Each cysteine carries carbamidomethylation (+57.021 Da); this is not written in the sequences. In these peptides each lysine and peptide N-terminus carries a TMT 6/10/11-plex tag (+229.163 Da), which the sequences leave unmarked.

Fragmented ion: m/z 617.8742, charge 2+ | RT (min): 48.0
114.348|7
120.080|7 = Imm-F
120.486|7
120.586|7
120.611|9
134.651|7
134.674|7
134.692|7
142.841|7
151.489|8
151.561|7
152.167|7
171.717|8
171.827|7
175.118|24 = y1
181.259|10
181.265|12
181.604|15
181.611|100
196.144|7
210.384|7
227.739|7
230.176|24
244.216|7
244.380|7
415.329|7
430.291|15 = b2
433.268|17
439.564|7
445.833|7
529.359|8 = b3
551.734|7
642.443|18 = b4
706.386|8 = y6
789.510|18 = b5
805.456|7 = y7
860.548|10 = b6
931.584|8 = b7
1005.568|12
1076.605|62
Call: SLVLFAAER (prob. 99%)
Calculated mass: 1233.7284 Da | Mass error: +4.4 ppm | Intensity explained: 23% | Backbone bonds with an ion: 7 of 8 | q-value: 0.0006 | Protein match: ATP synthase subunit alpha (atpA, P0ABB2) | Protein positions: 445-453

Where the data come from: Sample source (organism): Escherichia coli. Digest: trypsin. Run on Orbitrap Fusion, fragmented with HCD.